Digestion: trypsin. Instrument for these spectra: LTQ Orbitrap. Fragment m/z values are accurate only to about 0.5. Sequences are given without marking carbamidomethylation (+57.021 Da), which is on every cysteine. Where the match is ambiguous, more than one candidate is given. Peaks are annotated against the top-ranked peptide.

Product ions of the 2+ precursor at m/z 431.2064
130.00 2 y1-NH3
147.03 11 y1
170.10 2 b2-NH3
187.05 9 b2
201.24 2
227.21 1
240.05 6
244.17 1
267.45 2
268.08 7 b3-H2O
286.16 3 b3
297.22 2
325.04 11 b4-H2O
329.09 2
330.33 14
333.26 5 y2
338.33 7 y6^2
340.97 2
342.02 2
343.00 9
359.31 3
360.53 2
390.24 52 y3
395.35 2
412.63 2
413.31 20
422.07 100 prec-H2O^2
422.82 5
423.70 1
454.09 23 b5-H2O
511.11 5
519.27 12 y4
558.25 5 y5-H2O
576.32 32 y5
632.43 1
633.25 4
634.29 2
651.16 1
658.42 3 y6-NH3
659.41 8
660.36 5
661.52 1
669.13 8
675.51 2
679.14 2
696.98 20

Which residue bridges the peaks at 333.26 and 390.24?
The match is glycine (G): gap 56.98, residue mass 57.02.

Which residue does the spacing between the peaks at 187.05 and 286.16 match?
The step is 99.11; valine (V) has residue mass 99.07 and matches it.

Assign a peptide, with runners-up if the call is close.
EGVGEGWK
Confidence: firm, 99%
Lower-ranked matches: n/a

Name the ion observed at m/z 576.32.
m/z 576.32 is labelled y5, which refers to the last 5 residues (GEGWK), charge 1+.

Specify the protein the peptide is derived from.
glucan endo-1,3-beta-D-glucosidase (OsJ_29181, B9G3B3), residues 624 to 631 (not unique: other genes encoding it, 1).